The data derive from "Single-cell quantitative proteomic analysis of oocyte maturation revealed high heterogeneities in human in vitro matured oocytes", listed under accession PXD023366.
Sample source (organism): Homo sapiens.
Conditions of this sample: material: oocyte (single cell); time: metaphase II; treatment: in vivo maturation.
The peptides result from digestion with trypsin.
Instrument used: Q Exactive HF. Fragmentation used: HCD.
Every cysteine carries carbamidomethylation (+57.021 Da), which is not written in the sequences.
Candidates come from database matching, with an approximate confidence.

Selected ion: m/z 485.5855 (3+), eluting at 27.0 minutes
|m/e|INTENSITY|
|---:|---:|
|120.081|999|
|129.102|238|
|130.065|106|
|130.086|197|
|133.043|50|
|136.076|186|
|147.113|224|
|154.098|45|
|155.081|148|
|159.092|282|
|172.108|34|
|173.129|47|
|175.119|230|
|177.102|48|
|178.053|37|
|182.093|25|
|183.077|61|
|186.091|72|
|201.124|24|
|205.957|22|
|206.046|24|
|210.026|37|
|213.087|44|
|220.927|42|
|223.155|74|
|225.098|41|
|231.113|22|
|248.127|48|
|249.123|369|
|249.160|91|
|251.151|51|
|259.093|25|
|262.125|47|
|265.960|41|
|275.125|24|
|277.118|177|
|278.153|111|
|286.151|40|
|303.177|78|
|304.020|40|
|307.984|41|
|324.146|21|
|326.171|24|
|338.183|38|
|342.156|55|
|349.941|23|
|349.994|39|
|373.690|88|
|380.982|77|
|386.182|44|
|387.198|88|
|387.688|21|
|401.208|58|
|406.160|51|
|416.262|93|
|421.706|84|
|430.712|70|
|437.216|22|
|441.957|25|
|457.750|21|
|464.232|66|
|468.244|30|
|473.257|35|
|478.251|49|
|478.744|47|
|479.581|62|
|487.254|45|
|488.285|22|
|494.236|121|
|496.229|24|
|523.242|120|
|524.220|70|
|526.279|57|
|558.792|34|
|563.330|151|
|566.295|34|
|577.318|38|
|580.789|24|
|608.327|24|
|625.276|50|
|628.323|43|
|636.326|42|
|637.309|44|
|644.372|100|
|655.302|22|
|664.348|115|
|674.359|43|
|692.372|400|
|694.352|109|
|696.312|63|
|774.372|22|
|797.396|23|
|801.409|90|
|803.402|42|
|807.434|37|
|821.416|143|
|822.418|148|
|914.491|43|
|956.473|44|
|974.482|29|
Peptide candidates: {"QAGFHIHSLWMK": "confident, 99%"}
Theoretical neutral mass: 1453.7289 Da
Intensity explained: 43%
Cleavages seen: 9 of 11
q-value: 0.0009
From protein: NACHT, LRR and PYD domains-containing protein 5 (NLRP5, P59047)
Measured neutral mass: 1453.735 Da
Order not shown by the fragments: Q1-A2, G3-F4
Interpreted peaks:
120.081: F immonium
129.102: y1-H2O
130.086: y1-NH3
147.113: y1
159.092: W immonium
172.108: a2
182.093: b2-H2O
183.077: b2-NH3
262.125: b5-H2O++
278.153: y2
338.183: int(IHS)
342.156: int(GFH)
386.182: b4-H2O
387.198: b7-H2O++
387.688: b7-NH3++
401.208: y6++
430.712: b8-H2O++
457.750: y7++
464.232: y3
479.581: p-H2O+++
487.254: b9-H2O++
523.242: b5-H2O
524.220: b5-NH3
526.279: y8++
577.318: y4
580.789: b10-NH3++
628.323: y10++
636.326: b6-H2O
637.309: b6-NH3
664.348: y5
774.372: b7-NH3
801.409: y6
914.491: y7
974.482: b9-NH3
Likely also present: FEEFLQR (2+), giving y1 175.119, b2 277.118, y2 303.177, b3 406.160, y3 416.262, y4 563.330, y5 692.372, y6 821.416